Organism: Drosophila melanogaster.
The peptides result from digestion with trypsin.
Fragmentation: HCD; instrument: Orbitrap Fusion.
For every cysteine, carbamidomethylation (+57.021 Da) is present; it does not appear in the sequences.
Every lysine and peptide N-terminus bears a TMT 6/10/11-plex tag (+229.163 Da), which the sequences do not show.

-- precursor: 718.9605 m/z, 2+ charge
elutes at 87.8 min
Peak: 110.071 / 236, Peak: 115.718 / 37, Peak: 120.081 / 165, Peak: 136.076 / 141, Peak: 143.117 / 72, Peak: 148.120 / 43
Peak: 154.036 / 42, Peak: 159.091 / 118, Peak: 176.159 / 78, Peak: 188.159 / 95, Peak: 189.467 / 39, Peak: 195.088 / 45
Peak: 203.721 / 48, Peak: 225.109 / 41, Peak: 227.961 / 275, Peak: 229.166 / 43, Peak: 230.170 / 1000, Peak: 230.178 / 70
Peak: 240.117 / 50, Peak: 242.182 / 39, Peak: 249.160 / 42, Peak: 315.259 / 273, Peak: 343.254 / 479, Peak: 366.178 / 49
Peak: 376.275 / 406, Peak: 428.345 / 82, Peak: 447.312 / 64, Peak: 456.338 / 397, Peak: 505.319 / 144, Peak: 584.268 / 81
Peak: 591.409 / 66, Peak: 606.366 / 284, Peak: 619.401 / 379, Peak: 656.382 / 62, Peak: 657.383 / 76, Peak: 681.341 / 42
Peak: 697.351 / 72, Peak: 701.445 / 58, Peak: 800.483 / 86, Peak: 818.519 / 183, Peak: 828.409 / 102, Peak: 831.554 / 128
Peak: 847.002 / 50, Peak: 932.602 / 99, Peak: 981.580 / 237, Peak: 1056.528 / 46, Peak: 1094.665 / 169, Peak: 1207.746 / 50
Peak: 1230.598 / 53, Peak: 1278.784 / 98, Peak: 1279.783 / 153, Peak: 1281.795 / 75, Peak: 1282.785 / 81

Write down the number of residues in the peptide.
Peptide length = 8 residues.

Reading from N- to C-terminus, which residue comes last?
Residue: lysine (K).

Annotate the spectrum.
376.275 y1, 505.319 y2, 606.366 y3, 818.519 y5, 981.580 y6, 1094.665 y7, 343.254 b1, 456.338 b2, 619.401 b3, 831.554 b5, 932.602 b6, 701.445 y4-H2O, 315.259 a1, 428.345 a2, 591.409 a3, 136.076 Y immonium, 230.170 tag ion

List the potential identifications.
* LLYVLTEK: 99%

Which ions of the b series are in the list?
b1, b2, b3, b5 and b6.

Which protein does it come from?
Nuclear pore complex protein Nup154 (Nup154, Q9V463), residues 268 to 275.